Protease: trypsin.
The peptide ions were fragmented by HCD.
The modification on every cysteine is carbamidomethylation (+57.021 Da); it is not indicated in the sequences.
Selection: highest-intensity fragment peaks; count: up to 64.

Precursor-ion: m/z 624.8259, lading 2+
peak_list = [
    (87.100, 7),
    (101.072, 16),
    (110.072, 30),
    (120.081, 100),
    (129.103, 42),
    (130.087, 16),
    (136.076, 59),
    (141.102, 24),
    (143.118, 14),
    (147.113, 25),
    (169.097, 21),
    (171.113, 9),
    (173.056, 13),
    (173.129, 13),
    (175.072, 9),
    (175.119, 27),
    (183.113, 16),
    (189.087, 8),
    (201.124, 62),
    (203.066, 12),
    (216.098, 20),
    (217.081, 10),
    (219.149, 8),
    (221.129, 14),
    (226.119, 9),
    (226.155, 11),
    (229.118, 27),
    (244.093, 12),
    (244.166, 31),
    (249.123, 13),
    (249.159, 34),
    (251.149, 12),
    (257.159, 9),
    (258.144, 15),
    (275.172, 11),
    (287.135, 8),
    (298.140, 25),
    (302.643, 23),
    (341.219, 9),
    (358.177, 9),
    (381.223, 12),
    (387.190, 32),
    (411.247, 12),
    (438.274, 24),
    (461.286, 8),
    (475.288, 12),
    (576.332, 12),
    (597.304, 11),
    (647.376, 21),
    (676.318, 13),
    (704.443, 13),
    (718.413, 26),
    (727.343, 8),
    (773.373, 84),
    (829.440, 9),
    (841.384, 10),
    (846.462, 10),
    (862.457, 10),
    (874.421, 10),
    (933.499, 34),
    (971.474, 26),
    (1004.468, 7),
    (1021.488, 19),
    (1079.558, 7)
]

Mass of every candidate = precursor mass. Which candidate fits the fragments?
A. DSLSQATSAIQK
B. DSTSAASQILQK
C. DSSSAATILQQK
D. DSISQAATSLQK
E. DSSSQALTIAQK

DSISQAATSLQK, listed as D. b and y ions matched: 7 for A, 3 for B, 3 for C, 9 for D and 3 for E.

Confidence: confident
Marked peaks: 147.11 [y1], 275.17 [y2], 475.29 [y4], 576.33 [y5], 647.38 [y6], 718.41 [y7], 846.46 [y8], 933.50 [y9], 203.07 [b2], 129.10 [y1-H2O], 130.09 [y1-NH3], 257.16 [y2-H2O], 258.14 [y2-NH3], 829.44 [y8-NH3], 298.14 [b3-H2O], 175.07 [a2], 101.07 [Imm-Q]
Likely co-fragmented peptide: EVFTPCVQNR (2+, m/z 625.30): 175.12 [y1], 229.12 [b2], 676.32 [y5], 773.37 [y6], 874.42 [y7], 1021.49 [y8]